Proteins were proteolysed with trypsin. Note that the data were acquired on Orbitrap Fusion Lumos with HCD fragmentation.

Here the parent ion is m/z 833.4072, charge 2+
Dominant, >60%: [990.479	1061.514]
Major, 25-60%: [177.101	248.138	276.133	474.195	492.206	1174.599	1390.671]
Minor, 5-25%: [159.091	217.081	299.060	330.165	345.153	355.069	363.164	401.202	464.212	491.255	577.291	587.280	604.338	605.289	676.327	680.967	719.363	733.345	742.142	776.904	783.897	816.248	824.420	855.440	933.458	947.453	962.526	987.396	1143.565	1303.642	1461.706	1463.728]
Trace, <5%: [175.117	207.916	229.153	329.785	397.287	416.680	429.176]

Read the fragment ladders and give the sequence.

The precursor has m/z 833.4072 and charge 2+, which gives a neutral mass of 1664.800 Da.

Reading from the C-terminal end, the y series starts at water plus a proton (19.018):
y1 175.117: +156.099 = R
y 491.255: +316.138 = possibly C(+57.02) + R
y 604.338: +113.083 = L/I
y 719.363: +115.025 = D
y 933.458: +214.095 = possibly D + V
y 990.479: +57.021 = G
y 1061.514: +71.035 = A
y 1174.599: +113.085 = L/I
y 1303.642: +129.043 = E
y 1390.671: +87.029 = S
y 1461.706: +71.035 = A
Interval from the last y ion to the full peptide (MH+): 204.10 = F with the terminal +57.02

b series | from N-terminus | start H+ (1.007):
b2 276.133: +275.126 = possibly F + Q, or K + M(+15.99)
b3 363.164: +87.031 = S
b4 492.206: +129.042 = E
b5 605.289: +113.083 = L/I
b6 676.327: +71.038 = A
b7 733.345: +57.018 = G

Combined: (+57.02)-FASELAG[214.095]DL[316.138]R. These steps give only the mass of each gap. Any L could be I.

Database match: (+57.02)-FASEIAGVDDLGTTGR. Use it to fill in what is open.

- VD: calculated 214.095, observed 214.095
- GTTG: calculated 316.138, observed 316.138
The whole peptide comes to 1664.801 Da, against 1664.800 measured.

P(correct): 85%
Assignments:
ion	m/z
y1	175.117
a1	177.101
int. SE	217.081
a2	248.138
b2	276.133
int. SEI	330.165
b3-18	345.153
b3	363.164
int. ASEI	401.202
a4	464.212
b4-18	474.195
y5	491.255
b4	492.206
a5	577.291
b5-18	587.280
y6	604.338
b5	605.289
b6	676.327
y7	719.363
b7	733.345
y9	933.458
y10	990.479
y11	1061.514
y12	1174.599
y13	1303.642
y14	1390.671
y15	1461.706